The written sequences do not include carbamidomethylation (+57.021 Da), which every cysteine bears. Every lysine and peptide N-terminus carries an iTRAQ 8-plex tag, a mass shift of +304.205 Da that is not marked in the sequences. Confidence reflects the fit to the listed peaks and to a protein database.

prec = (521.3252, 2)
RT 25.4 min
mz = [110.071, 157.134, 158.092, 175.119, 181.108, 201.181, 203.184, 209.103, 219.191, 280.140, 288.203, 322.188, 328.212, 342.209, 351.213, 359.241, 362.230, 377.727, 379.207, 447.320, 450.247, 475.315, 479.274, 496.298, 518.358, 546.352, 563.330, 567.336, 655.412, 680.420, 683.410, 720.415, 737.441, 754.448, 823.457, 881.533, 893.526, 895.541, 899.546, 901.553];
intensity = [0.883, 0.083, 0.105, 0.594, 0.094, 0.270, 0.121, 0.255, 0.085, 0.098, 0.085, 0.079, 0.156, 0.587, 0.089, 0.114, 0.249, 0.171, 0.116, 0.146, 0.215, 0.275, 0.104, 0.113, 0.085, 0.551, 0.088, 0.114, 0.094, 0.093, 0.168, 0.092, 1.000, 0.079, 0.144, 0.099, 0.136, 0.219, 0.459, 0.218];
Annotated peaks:
- imm. H, 110.071
- y1, 175.119
- b4^2, 342.209
- b3, 546.352
- b2, 475.315
- AH internal, 209.103
- b1, 362.230
- b5^2, 377.727
- b4, 683.410
- a2, 447.320
- y3, 359.241
- y5, 567.336
- y4, 496.298
- y1-17, 158.092
- y4-17, 479.274
- AHA internal, 280.140
- AH-28 internal, 181.108
- a4, 655.412
- y6, 680.420
- a3, 518.358
- y2, 288.203
- LAH internal, 322.188
- b5, 754.448
Possible sequences:
1. GLAHAIR | 99%
Modifications: only the fixed ones
Chemical formula: C39[13C]7H80N15[15N]O11
Mass error: -3.8 ppm
Intensity explained: 59%
Backbone bonds with an ion: 6 of 6
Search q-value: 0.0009
Neutral mass: 1040.636 Da
Stretches of unproven order: none

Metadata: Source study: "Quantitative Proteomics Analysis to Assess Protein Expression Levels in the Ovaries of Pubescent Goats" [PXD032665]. Taxon: Capra hircus. Sample details: strain: Anhui white goat; material: ovary; itraq mix: prepubertal and pubertal ovaries. Peptides were generated by digestion with trypsin. Measurements were performed with Q Exactive HF as the instrument.